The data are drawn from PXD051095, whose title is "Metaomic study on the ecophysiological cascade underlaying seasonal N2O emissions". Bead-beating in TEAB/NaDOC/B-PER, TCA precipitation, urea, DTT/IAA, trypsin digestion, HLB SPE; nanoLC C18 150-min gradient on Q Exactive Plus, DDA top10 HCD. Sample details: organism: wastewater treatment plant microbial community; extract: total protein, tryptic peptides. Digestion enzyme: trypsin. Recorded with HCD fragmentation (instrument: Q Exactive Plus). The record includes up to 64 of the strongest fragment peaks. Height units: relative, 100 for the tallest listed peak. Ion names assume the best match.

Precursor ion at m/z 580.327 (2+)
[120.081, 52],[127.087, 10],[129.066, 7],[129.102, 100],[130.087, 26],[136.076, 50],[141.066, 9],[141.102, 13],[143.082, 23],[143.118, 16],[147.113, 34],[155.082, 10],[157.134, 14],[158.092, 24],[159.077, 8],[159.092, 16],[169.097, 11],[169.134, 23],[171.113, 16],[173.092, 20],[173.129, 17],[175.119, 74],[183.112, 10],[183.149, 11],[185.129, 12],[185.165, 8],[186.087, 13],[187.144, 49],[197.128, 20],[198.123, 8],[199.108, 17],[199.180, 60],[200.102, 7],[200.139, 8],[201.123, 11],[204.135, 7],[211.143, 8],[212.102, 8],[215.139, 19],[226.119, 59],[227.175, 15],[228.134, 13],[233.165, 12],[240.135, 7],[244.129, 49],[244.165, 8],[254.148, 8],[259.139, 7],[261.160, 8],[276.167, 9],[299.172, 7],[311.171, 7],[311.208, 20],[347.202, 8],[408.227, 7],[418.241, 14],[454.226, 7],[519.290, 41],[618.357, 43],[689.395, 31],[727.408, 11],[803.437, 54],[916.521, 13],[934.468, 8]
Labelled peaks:
y1 175.119
y2 276.167
y3 347.202
y4 418.241
y5 519.290
y6 618.357
y7 689.395
y8 803.437
y9 916.521
b2 143.082
b3 244.129
y1-NH3 158.092
y2-NH3 259.139
b3-H2O 226.119
b5-NH3 454.226
int(LNA) 299.172
Putative peptide: AATLNAVTAATR
Confidence in the match: near certain
Mods: none
Elemental formula: C48H86N16O17
Monoisotopic mass: 1158.6357 Da
Bonds covered: 10 of 11
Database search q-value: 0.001
Neutral mass: 1158.639 Da
Order taken from the database: none